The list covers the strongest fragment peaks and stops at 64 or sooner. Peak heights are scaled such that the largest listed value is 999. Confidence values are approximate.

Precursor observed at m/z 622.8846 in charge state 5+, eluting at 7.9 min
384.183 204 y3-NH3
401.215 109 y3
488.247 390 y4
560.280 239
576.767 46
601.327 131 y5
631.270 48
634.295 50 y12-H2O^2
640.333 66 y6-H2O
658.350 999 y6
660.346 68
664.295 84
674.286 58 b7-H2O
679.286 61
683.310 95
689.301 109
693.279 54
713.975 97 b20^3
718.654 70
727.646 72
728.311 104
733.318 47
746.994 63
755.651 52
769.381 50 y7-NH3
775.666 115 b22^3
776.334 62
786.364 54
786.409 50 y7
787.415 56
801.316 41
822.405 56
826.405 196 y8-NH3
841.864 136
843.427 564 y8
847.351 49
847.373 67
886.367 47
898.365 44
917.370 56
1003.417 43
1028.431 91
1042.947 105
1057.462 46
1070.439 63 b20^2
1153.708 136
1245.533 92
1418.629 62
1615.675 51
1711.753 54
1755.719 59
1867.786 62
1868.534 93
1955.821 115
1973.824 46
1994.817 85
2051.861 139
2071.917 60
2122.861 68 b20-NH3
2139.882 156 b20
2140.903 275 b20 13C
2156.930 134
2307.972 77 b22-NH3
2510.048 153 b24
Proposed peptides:
1. SPSEGPHQGPGQDHEREEQGQGQGLSPER (0.90)
Mass error: +1.0 ppm; Intensity explained: 54%; Backbone bonds with an ion: 7 of 28; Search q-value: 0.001; Measured neutral mass: 3109.387 Da; Residues the ladder does not order: S1-G20, P27-R29

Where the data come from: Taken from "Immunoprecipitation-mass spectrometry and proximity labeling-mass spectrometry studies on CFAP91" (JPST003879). The sample comes from Mus musculus. The study asks which proteins interact with or lie close to the radial spoke 3 protein CFAP91 in mouse testis and sperm. Testis lysates from wild-type mice and from Cfap91 knockout mice rescued with a CFAP91-BioID2-3xFLAG transgene were immunoprecipitated with anti-FLAG. Sperm from the same genotypes were biotin-labelled and streptavidin pull-downs were analysed by LC-MS/MS. Conditions of this sample: method: nanoLC-MS/MS, timsTOF Pro. Digest: trypsin.